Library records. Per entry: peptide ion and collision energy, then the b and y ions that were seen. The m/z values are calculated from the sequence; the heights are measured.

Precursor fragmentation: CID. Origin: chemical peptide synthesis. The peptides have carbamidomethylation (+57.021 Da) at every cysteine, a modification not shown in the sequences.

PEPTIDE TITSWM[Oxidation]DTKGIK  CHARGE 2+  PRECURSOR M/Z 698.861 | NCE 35
215.139 [56] [b2] 260.197 [32] [y2] 316.187 [75] [b3] 317.218 [150] [y3] 331.198 [13] [y6^2+]
403.219 [12] [b4] 445.313 [35] [y4] 497.755 [77] [y8^2+] 541.271 [197] [y9^2+] 546.361 [122] [y5]
569.266 [185] [b10^2+] 589.298 [37] [b5] 591.795 [999] [y10^2+] 625.808 [244] [b11^2+] 661.388 [105] [y6]
736.333 [35] [b6] 808.423 [165] [y7] 851.360 [28] [b7] 952.408 [35] [b8] 994.503 [166] [y8]
1080.503 [29] [b9] 1081.535 [202] [y9] 1137.525 [107] [b10] 1182.582 [352] [y10] 1250.609 [214] [b11]
1295.666 [2] [y11]

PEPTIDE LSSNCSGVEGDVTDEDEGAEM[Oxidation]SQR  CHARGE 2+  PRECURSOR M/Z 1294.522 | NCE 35
390.210 [39] [y3] 402.198 [5] [b4] 537.245 [105] [y4] 562.229 [30] [b5] 649.261 [25] [b6]
666.288 [188] [y5] 692.270 [28] [y12^2+] 706.282 [27] [b7] 737.325 [118] [y6] 794.346 [446] [y7]
799.318 [11] [y14^2+] 805.351 [106] [b8] 827.828 [4] [y15^2+] 892.350 [9] [y16^2+] 923.389 [454] [y8]
934.393 [165] [b9] 991.415 [44] [b10] 1013.911 [21] [y19^2+] 1038.416 [430] [y9] 1093.926 [119] [y20^2+]
1106.442 [246] [b11] 1150.948 [85] [y21^2+] 1167.458 [523] [y10] 1194.464 [319] [y22^2+] 1205.510 [285] [b12]
1237.980 [51] [y23^2+] 1282.485 [293] [y11] 1306.558 [29] [b13] 1383.533 [999] [y12] 1421.585 [242] [b14]
1482.601 [415] [y13] 1550.628 [120] [b15] 1597.628 [161] [y14] 1654.650 [880] [y15] 1665.654 [230] [b16]
1783.692 [669] [y16] 1794.697 [172] [b17] 1851.719 [52] [b18] 1882.761 [91] [y17] 1922.756 [100] [b19]
1939.782 [211] [y18]

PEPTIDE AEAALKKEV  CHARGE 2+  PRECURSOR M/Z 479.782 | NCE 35
201.087 [254] [b2] 247.129 [16] [y2] 252.163 [1] [y4^2+] 272.124 [139] [b3] 308.705 [28] [y5^2+]
343.161 [74] [b4] 344.224 [40] [y6^2+] 356.721 [24] [b7^2+] 375.224 [108] [y3] 379.742 [999] [y7^2+]
421.243 [309] [b8^2+] 444.263 [132] [y8^2+] 456.245 [122] [b5] 503.319 [143] [y4] 584.340 [16] [b6]
616.403 [177] [y5] 687.440 [174] [y6] 712.435 [113] [b7] 758.477 [310] [y7] 841.478 [25] [b8]
887.520 [2] [y8]